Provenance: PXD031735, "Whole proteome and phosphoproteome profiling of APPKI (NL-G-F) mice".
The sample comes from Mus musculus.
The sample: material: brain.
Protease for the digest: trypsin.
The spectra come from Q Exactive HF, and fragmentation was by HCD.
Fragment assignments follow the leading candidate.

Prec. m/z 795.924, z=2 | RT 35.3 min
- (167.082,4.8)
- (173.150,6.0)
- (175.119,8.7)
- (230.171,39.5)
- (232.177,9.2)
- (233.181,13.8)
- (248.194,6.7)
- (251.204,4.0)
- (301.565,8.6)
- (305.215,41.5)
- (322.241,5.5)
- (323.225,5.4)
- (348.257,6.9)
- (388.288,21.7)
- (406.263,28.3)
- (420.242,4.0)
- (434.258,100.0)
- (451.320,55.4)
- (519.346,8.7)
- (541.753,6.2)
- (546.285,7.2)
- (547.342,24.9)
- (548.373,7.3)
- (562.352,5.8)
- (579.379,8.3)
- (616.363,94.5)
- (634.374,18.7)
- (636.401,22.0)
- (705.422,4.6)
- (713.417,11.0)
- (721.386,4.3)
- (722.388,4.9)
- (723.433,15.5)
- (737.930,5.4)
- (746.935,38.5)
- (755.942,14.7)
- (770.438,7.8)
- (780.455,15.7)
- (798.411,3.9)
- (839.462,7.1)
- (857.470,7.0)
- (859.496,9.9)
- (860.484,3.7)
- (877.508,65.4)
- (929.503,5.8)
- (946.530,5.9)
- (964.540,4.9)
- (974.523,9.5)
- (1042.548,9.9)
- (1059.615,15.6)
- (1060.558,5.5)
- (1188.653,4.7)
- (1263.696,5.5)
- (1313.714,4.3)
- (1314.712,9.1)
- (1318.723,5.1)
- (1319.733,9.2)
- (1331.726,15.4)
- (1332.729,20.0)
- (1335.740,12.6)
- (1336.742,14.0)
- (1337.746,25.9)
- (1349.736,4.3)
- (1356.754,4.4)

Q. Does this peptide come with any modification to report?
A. Yes. To report: a TMTpro tag on the N-terminus, phosphorylation on S3 and a TMTpro tag on K9.

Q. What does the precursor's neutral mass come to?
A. From (m/z − 1.00728) × 2 we get 1589.833 Da.

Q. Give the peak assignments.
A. 451.32 y1, 579.38 y2, 636.40 y3, 723.43 y4, 780.46 y5, 877.51 y6, 434.26 b1, 547.34 b2, 562.35 y2-NH3, 705.42 y4-H2O, 859.50 y6-H2O, 860.48 y6-NH3, 946.53 y7-H3PO4, 1059.62 y8-H3PO4, 616.36 b3-H3PO4, 713.42 b4-H3PO4, 770.44 b5-H3PO4, 857.47 b6-H3PO4, 1042.55 b8-H3PO4, 406.26 a1, 519.35 a2, 746.94 precursor-H3PO4^2+, 305.22 whole tag

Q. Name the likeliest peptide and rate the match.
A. (tmtpro)-ELS(ph)PGSGQK(tmtpro)
How sure: very high, 99%

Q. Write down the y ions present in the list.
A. y1, y2, y3, y4, y5 and y6.